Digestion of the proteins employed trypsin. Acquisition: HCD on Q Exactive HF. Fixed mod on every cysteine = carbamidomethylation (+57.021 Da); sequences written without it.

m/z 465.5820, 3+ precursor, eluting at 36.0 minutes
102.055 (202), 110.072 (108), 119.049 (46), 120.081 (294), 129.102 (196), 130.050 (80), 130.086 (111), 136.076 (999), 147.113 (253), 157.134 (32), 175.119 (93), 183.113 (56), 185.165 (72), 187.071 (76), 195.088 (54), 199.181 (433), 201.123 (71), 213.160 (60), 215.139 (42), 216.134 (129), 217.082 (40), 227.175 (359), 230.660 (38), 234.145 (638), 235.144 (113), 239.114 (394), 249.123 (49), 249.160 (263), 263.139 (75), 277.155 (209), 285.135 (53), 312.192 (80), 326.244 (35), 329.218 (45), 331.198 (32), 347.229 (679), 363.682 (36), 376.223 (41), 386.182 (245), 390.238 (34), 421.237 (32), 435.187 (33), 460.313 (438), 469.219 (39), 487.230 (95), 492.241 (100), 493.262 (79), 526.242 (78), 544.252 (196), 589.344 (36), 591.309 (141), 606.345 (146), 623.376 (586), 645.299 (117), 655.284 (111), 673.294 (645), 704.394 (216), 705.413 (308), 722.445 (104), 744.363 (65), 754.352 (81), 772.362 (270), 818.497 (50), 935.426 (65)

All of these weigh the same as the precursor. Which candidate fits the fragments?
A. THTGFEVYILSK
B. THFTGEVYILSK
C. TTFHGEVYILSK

B, peptide THFTGEVYILSK.

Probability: 99%
Assigned peaks:
102.055,imm(E)
110.072,imm(H)
120.081,imm(F)
129.102,y1-H2O
130.086,y1-NH3
136.076,imm(Y)
147.113,y1
183.113,internal LS-H2O
187.071,internal GE
199.181,internal IL-CO
201.123,internal LS
216.134,y2-H2O
227.175,internal IL
230.660,y4²⁺
234.145,y2
235.144,internal VY-CO
239.114,b2
249.123,internal FT
249.160,internal YI-CO
263.139,internal VY
277.155,internal YI
285.135,internal HF
312.192,y5²⁺
329.218,y3-H2O
347.229,y3
376.223,internal VYI
386.182,b3
390.238,internal YIL
435.187,internal FTGE
460.313,y4
469.219,b4-H2O
487.230,b4
526.242,b5-H2O
544.252,b5
606.345,y5-NH3
623.376,y5
645.299,a6
655.284,b6-H2O
673.294,b6
705.413,y6-NH3
722.445,y6
744.363,a7
754.352,b7-H2O
772.362,b7
935.426,b8